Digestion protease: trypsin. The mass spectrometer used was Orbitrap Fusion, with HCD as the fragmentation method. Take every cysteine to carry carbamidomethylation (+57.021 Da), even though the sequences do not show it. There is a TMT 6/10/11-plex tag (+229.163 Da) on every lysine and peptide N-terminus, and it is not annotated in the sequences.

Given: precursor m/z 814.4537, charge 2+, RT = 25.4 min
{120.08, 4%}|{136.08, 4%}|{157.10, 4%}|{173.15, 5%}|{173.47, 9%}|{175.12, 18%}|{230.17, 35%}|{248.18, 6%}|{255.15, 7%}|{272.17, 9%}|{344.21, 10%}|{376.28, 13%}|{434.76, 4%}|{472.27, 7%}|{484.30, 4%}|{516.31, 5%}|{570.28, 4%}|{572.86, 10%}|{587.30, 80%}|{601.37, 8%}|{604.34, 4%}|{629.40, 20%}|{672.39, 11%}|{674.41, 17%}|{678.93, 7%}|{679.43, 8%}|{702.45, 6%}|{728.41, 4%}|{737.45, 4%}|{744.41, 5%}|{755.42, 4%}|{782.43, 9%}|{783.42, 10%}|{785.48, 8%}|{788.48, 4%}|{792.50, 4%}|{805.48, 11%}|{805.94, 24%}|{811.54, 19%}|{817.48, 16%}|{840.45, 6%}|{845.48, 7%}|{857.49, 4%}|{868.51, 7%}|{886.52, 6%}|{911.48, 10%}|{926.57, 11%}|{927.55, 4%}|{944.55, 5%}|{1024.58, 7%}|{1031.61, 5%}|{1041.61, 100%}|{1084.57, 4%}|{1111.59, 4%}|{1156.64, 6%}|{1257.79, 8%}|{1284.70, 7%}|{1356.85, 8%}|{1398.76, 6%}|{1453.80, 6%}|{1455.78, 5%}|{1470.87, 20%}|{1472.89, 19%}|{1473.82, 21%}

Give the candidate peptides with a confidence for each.
  NQDPVGALSSALAR, probability 99%

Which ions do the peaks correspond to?
y(1)+ 175.12
y(6)+ 604.34
y(9)+ 845.48
y(10)+ 944.55
y(11)+ 1041.61
y(12)+ 1156.64
y(13)+ 1284.70
b(1)+ 344.21
b(2)+ 472.27
b(3)+ 587.30
b(5)+ 783.42
b(6)+ 840.45
b(7)+ 911.48
b(8)+ 1024.58
b(9)+ 1111.59
b(13)+ 1453.80
b(3)-NH3+ 570.28
parent-NH3++ 805.94
int(VG) 157.10
tag ion 230.17